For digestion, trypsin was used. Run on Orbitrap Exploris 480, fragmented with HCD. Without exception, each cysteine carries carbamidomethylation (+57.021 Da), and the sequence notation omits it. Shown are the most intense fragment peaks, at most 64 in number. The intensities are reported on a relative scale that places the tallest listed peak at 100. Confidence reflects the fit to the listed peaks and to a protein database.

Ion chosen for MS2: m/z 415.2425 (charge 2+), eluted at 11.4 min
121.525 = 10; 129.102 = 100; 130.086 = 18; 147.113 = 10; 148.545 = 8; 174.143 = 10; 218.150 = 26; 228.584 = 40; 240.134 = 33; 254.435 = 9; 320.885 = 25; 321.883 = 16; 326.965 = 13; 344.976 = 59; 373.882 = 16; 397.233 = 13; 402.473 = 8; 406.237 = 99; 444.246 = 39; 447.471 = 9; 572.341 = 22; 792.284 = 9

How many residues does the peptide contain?
The peptide has 7 residues.

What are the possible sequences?
EKKPEAK
P(correct): 0.85
Alternatives: none of these (0.15)

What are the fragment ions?
  129.10 y1-H2O
  130.09 y1-NH3
  147.11 y1
  218.15 y2
  240.13 b2-H2O
  406.24 prec-H2O^2
  444.25 y4
  572.34 y5

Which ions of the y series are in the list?
y1, y2, y4 and y5.

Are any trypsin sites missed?
Yes, 1: after K2.

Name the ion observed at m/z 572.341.
The peak at m/z 572.341 is y5: the last 5 residues (KPEAK), charge 1+.